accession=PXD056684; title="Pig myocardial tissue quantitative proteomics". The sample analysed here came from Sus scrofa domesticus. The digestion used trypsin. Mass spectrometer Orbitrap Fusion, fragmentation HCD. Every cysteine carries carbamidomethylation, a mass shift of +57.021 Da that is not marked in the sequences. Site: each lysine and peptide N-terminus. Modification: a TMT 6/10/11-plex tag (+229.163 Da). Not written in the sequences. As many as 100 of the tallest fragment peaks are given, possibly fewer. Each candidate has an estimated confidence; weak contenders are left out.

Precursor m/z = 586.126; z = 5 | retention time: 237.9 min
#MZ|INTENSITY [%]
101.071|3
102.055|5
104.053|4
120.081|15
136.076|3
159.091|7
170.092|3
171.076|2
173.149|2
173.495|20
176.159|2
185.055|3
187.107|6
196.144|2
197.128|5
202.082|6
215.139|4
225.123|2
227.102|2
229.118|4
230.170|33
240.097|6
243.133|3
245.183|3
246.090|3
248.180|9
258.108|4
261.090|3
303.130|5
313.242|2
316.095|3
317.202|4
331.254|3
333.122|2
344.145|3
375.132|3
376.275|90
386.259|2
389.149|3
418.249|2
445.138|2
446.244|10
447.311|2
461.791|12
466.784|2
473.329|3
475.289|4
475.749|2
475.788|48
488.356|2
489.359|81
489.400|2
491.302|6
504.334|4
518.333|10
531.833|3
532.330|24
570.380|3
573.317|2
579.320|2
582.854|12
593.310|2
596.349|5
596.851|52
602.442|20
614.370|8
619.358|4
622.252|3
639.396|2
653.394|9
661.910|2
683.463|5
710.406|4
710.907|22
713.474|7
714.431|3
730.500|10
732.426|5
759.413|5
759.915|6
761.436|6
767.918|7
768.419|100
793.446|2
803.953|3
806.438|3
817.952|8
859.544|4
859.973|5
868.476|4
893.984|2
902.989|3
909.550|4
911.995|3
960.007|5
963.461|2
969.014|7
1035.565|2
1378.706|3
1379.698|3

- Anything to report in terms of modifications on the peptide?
  No, nothing to report.

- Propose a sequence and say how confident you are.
  1. SEFKLELDDVTSNMEQIIK, probability 99%

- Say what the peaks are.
  immonium Q 101.071, immonium E 102.055, immonium M 104.053, immonium F 120.081, int. SN 202.082, int. LE-CO 215.139, int. LE-H2O 225.123, int. LD 229.118, whole tag 230.170, int. EQ-H2O 240.097, int. LE 243.133, y2²⁺ 245.183, int. NM 246.090, int. EQ 258.108, int. ME 261.090, int. TSN 303.130, b1 317.202, int. SNM 333.122, int. LDD 344.145, int. NME 375.132, y1 376.275, int. MEQ 389.149, a2 418.249, b2 446.244, b4-H2O²⁺ 466.784, b4²⁺ 475.788, y2 489.359, b5²⁺ 532.330, b3 593.310, b6²⁺ 596.851, y3 602.442, b7²⁺ 653.394, b8²⁺ 710.907, y4-NH3 713.474, y4 730.500, b9-H2O²⁺ 759.413, b9-H2O²⁺ M+1 759.915, b9²⁺ 768.419, b10²⁺ 817.952, y5 859.544, b11-NH3²⁺ 859.973, b11²⁺ 868.476, b12-H2O²⁺ 902.989, b12²⁺ 911.995, b13-H2O²⁺ 960.007, b13²⁺ 969.014

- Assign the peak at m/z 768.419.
  The ion b9²⁺ accounts for m/z 768.419: the first 9 residues (SEFKLELDD), charge 2+.